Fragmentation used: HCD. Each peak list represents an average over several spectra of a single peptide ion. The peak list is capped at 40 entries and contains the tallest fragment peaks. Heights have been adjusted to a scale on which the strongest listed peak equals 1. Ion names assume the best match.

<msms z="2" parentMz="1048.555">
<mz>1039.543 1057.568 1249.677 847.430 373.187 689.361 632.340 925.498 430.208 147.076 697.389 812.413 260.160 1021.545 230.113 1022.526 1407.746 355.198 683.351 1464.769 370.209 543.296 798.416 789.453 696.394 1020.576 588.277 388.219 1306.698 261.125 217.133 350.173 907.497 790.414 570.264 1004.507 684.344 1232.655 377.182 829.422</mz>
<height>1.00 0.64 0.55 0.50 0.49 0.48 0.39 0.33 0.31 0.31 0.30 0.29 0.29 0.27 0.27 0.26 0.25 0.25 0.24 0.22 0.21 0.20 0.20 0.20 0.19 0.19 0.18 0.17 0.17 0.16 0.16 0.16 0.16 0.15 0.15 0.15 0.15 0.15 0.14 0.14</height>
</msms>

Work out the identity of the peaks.
147.076 y1; 260.160 y2; 388.219 y3; 632.340 y5; 689.361 y6; 790.414 y7; 847.430 y8; 1057.568 y10; 230.113 b3; 697.389 b7; 812.413 b8; 925.498 b9; 1039.543 b10; 1249.677 b12; 1306.698 b13; 1407.746 b14; 1464.769 b15; 370.209 y3-18; 829.422 y8-18; 907.497 b9-18; 1232.655 b12-17; 355.198 internal-PEK; 373.187 internal-PFQ; 430.208 internal-GPFQ; 696.394 internal-PEKLDL

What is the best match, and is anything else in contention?
AGTPEKLDLNPIGTGPFQLQ (prob. 0.99)

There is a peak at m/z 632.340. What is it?
The signal at m/z 632.340 is annotated y5: the last 5 residues (PFQLQ), charge 1+.

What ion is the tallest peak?
Ion: b10. m/z: 1039.543. Corresponds to the first 10 residues (AGTPEKLDLN), charge 1+.

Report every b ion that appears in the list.
b3, b7, b8, b9, b10, b12, b13, b14 and b15.